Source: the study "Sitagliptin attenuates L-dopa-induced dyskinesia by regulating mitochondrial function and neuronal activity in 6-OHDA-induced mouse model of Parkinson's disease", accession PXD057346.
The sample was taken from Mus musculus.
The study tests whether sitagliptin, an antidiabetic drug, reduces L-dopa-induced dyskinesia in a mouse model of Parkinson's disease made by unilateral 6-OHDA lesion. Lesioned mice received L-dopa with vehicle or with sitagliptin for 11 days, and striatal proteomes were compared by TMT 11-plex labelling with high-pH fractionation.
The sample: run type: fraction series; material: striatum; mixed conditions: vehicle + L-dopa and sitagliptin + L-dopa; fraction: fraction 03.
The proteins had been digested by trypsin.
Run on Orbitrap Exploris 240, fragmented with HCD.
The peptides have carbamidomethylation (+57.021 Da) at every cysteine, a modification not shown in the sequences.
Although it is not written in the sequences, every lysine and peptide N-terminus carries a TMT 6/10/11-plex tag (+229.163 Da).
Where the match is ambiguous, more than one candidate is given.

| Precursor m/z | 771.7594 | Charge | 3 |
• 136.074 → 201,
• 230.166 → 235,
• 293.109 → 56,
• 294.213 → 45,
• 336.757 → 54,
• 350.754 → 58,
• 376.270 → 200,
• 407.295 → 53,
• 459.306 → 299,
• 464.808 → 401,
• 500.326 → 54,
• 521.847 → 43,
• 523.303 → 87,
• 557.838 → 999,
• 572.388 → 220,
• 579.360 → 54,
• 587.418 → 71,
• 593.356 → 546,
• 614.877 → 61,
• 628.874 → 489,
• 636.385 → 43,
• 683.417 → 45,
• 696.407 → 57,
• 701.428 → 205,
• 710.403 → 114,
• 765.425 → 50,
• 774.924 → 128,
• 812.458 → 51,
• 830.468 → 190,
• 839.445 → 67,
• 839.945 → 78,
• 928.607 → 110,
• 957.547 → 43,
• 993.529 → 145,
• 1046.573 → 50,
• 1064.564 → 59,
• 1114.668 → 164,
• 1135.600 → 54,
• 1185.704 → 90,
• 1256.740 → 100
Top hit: KLLDADAAYEELM[Oxidation]K
Confidence: 99%
Close rivals: none
Explained intensity: 92%
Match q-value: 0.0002
Organism: Mus musculus
Neutral mass: 2312.256 Da
Order taken from the database: none
Fragment matches:
mz,ion
136.074,immonium Y
230.166,cleaved tag
293.109,internal YE
294.213,b1^2+
350.754,b2^2+
376.270,y1
407.295,b3^2+
459.306,y2-64
464.808,b4^2+
500.326,b5^2+
523.303,y2
557.838,b6^2+
572.388,y3-64
587.418,b1
593.356,b7^2+
628.874,b8^2+
636.385,y3
701.428,y4-64
710.403,b9^2+
765.425,y4
774.924,b10^2+
830.468,y5-64
839.445,b11^2+
839.945,b11^2+ iso1
928.607,b4
993.529,y6-64
1064.564,y7-64
1114.668,b6
1135.600,y8-64
1185.704,b7
1256.740,b8